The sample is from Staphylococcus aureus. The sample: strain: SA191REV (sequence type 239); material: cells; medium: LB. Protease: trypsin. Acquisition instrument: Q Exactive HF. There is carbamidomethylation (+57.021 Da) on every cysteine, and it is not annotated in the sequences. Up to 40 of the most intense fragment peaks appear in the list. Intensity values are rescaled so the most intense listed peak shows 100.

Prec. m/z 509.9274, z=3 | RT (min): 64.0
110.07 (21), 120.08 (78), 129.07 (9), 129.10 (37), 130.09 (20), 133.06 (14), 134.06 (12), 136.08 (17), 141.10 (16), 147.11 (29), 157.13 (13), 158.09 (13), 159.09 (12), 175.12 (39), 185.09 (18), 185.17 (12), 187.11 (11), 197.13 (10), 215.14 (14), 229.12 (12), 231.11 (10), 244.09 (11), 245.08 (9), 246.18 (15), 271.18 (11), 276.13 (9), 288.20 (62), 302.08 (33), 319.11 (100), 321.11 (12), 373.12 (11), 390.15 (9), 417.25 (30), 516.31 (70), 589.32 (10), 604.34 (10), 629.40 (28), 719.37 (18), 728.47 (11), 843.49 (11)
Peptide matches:
* DPNDDKDVIVEIR (0.99)
Mods: none | Share of listed intensity explained: 33% | Bonds covered: 7 of 12 | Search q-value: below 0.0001 | Protein match: Peptide chain release factor 1 (prfA, P66018) | Taxon: Staphylococcus aureus | Precursor neutral mass: 1526.760 Da | Stretches of unproven order: D1-K6
Peak labels:
| m/z | ion |
|---|---|
| 158.09 | y1-17 |
| 175.12 | y1 |
| 185.09 | a2 |
| 271.18 | y2-17 |
| 288.20 | y2 |
| 417.25 | y3 |
| 516.31 | y4 |
| 629.40 | y5 |
| 728.47 | y6 |
| 843.49 | y7 |